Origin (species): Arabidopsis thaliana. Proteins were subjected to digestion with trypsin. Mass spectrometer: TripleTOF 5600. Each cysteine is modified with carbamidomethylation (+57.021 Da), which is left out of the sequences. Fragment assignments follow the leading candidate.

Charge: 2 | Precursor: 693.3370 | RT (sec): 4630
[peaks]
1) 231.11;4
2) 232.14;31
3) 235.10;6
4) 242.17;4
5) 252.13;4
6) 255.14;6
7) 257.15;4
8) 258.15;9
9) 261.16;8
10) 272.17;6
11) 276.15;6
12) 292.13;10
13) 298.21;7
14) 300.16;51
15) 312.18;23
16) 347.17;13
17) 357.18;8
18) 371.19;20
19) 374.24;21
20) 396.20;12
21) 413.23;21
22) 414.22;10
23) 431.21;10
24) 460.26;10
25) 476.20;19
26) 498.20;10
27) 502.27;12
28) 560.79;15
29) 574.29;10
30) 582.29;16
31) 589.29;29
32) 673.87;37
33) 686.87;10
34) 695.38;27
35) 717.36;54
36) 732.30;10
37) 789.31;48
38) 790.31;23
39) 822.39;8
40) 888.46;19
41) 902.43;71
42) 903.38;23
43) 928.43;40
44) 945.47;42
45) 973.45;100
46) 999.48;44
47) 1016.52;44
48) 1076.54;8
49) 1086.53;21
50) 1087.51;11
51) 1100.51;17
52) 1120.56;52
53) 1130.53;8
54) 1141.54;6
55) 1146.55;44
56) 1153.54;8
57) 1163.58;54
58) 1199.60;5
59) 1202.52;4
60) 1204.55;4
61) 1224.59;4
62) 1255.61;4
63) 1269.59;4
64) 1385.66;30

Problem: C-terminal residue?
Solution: R, that is, arginine.

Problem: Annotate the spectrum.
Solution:
312.18  y2+
732.30  y5+
789.31  y6+
973.45  y8+
1086.53  y9+
1199.60  y10+
300.16  b3+
413.23  b4+
298.21  int ALI

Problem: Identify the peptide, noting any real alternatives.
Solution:
* DALIALGCMEHR (confidence 99%)

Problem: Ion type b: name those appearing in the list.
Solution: b3 and b4.

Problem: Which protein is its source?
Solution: Ferredoxin-dependent glutamate synthase 1, chloroplastic/mitochondrial (GLU1, Q9ZNZ7), residues 125 to 136 (other genes whose proteins hold it: 5).

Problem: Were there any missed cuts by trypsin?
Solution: No site was missed.

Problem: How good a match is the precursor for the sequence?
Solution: Expected m/z 693.3368; deviation +0.2 ppm.